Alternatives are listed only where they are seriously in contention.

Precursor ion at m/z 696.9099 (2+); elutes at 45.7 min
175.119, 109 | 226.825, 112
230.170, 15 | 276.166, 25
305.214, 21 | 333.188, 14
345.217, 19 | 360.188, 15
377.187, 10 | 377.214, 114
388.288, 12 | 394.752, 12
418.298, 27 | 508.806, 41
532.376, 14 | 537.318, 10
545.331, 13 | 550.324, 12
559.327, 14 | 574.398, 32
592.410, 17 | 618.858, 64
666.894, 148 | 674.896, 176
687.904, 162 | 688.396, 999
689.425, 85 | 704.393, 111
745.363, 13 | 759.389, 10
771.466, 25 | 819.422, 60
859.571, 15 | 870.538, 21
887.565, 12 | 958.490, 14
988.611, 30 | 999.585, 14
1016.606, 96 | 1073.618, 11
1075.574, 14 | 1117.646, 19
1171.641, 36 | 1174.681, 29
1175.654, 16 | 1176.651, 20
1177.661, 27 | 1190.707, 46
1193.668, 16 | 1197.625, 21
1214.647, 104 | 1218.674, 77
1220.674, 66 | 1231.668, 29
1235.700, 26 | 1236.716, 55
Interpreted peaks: 175.119 (y1), 276.166 (y2), 377.214 (y3), 704.393 (y6), 819.422 (y7), 418.298 (b1), 574.398 (b2), 689.425 (b3), 394.752 (b4++), 887.565 (b5), 1016.606 (b6), 508.806 (b6++), 1117.646 (b7), 559.327 (b7++), 360.188 (y3-NH3), 958.490 (y8-NH3), 771.466 (b4-NH3), 870.538 (b5-NH3), 999.585 (b6-NH3), 550.324 (b7-H2O++), 859.571 (a5), 988.611 (a6), 687.904 (prec-H2O++), 688.396 (prec-NH3++), 305.214 (tag ion)
Shortlist:
1. (tmtpro)-IRDVVETTR: very high
Molecular formula: C53[13C]7H106N16[15N]2O19; Monoisotopic mass: 1391.8057 Da; Error: -0.3 ppm; Cleavages seen: 8 of 8; Source protein: Adventurous gliding motility protein S (aglS, Q6MPL2); Protein positions: 133-141; Taxon: Bdellovibrio bacteriovorus; Neutral mass: 1391.805 Da; Residues whose order the peaks leave open: none

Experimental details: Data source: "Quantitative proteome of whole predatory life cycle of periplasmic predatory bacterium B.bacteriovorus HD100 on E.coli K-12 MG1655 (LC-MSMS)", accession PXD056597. The sample under study is from Bdellovibrio bacteriovorus HD100. Sample details: strain: HD100 and K-12 MG1655; material: cell pellet; genotype: wild type; medium: Ca/HEPES buffer. Peptides were generated by digestion with trypsin. These spectra were measured on Orbitrap Fusion Lumos.